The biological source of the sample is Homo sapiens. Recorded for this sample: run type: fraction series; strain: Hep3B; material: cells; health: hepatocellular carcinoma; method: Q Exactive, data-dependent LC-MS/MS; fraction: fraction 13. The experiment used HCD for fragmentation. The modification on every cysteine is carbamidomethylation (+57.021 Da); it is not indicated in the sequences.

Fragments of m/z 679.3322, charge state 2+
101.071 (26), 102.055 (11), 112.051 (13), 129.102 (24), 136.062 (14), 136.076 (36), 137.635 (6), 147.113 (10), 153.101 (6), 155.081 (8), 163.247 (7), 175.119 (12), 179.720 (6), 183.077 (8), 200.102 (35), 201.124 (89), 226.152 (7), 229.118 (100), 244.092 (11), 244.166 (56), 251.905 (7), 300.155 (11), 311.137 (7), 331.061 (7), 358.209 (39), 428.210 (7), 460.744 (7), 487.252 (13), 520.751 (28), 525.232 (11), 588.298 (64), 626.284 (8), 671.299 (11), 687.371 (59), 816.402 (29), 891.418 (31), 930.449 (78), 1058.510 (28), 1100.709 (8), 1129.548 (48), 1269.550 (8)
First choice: VEAQNEVTENPK (very strong, 99%)
PTMs: none | Chemical formula: C56H92N16O23 | Monoisotopic mass: 1356.6521 Da | Matched intensity: 79% | Protein's organism: Homo sapiens | Measured neutral mass: 1356.650 Da
Labelled peaks: {"y1 +K": 147.113, "y2 +P": 244.166, "y3 +N": 358.209, "y4 +E": 487.252, "y5 +T": 588.298, "y6 +V": 687.371, "y7 +E": 816.402, "y8 +N": 930.449, "y9 +Q": 1058.510, "y10 +A": 1129.548, "b2 +VE": 229.118, "b3 +A": 300.155, "b4 +Q": 428.210, "b6 +NE": 671.299, "y1-H2O": 129.102, "y9-H2O 2+": 520.751, "b5-NH3": 525.232, "a2": 201.124, "int AQ": 200.102, "int NE": 244.092, "immonium Q": 101.071, "immonium E": 102.055}